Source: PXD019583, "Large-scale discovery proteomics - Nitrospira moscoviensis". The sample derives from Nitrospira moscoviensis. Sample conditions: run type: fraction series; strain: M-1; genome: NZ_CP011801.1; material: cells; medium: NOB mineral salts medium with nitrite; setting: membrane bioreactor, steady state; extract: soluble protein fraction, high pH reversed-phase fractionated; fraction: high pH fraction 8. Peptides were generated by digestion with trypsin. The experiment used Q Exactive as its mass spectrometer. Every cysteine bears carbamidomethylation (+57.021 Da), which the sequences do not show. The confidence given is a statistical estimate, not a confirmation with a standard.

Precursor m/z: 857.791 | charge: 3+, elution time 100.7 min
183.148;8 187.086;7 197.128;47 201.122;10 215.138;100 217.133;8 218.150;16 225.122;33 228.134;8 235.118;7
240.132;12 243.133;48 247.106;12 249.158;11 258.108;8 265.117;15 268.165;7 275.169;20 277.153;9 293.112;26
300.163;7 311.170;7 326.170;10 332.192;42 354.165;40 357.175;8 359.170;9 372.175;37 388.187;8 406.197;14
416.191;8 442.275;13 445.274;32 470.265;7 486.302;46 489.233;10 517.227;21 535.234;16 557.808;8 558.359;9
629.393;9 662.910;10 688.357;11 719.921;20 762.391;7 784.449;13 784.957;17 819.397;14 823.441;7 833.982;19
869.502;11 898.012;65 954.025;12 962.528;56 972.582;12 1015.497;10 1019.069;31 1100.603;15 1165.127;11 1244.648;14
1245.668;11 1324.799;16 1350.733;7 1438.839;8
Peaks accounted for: y2 = 218.15, y3 = 275.17, y4 = 332.19, y5 = 445.27, y6 = 558.36, y7 = 629.39, y10 = 972.58, y13 = 1324.80, y13 2+ = 662.91, y14 = 1438.84, y14 2+ = 719.92, y15 2+ = 784.45, y16 2+ = 833.98, y17 2+ = 869.50, y18 2+ = 898.01, y19 2+ = 962.53, y20 2+ = 1019.07, y21 2+ = 1100.60, y22 2+ = 1165.13, b2 = 243.13, b3 = 372.18, b4 = 535.23, y2-NH3 = 201.12, y19-NH3 2+ = 954.03, b2-H2O = 225.12, b3-H2O = 354.17, b4-H2O = 517.23, a2 = 215.14, internal-PV = 197.13, internal-GAV = 228.13, internal-YL-CO = 249.16, internal-EGA = 258.11, internal-EY-CO = 265.12, internal-YL = 277.15, internal-EY = 293.11, internal-NPV = 311.17, internal-EGAV = 357.18, internal-IEY-H2O = 388.19, internal-IEY = 406.20, y15 2+ isotope = 784.96
Leading candidate: EIEYLEGAVENPVRPFVAILGGAK
Reliability: fairly confident
Chemical formula: C118H187N29O35; Calculated monoisotopic mass: 2570.3744 Da; Protein: Phosphoglycerate kinase (pgk, A0A0K2G913); Protein positions: 178-201; Order taken from the database: E1-I2, P12-R14, P15-V17, A23-K24